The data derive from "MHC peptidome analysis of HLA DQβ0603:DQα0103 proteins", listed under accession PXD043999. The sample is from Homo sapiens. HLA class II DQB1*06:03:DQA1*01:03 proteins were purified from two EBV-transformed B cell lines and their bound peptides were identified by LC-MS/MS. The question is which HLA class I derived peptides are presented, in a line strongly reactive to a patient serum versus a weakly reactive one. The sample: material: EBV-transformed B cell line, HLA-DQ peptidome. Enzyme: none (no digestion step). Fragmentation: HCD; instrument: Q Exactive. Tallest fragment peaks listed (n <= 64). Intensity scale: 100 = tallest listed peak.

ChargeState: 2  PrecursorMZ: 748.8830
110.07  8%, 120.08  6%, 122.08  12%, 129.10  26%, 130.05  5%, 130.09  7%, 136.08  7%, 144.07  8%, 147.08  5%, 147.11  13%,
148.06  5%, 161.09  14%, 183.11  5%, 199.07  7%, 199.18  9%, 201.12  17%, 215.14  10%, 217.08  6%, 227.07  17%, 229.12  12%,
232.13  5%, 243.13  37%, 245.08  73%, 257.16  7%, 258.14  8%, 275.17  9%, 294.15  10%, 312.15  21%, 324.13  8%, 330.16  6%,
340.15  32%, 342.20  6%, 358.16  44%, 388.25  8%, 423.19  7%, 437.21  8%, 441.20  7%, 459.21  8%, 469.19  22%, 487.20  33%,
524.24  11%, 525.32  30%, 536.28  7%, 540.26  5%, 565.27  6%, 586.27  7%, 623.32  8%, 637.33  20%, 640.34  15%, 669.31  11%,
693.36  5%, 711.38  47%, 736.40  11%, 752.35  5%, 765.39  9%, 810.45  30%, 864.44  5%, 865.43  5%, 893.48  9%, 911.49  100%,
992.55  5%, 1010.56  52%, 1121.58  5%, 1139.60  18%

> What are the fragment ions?
| m/z | ion |
|---|---|
| 110.07 | imm(H) |
| 129.10 | y1-H2O+ |
| 130.09 | y1-NH3+ |
| 147.11 | y1+ |
| 183.11 | int. VT-H2O |
| 201.12 | int. VT |
| 215.14 | int. LE-CO |
| 217.08 | a2+ |
| 227.07 | b2-H2O+ |
| 229.12 | int. DL |
| 243.13 | int. LE |
| 245.08 | b2+ |
| 257.16 | y2-H2O+ |
| 258.14 | y2-NH3+ |
| 275.17 | y2+ |
| 324.13 | int. ADH |
| 330.16 | a3+ |
| 340.15 | b3-H2O+ |
| 342.20 | int. LEV |
| 358.16 | b3+ |
| 388.25 | y3+ |
| 437.21 | int. ADHI |
| 459.21 | a4+ |
| 469.19 | b4-H2O+ |
| 487.20 | b4+ |
| 525.32 | y4+ |
| 586.27 | b5+ |
| 623.32 | y5-NH3+ |
| 640.34 | y5+ |
| 669.31 | b6-H2O+ |
| 693.36 | y6-H2O+ |
| 711.38 | y6+ |
| 810.45 | y7+ |
| 893.48 | y8-H2O+ |
| 911.49 | y8+ |
| 992.55 | y9-H2O+ |
| 1010.56 | y9+ |
| 1139.60 | y10+ |

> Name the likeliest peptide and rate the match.
* EDLEVTVADHIQK (99%)

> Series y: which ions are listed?
y1, y2, y3, y4, y5, y6, y7, y8, y9 and y10.

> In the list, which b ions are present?
b2, b3, b4 and b5.

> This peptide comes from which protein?
Coatomer subunit gamma-1 (COPG1, Q9Y678), residues 754 to 766.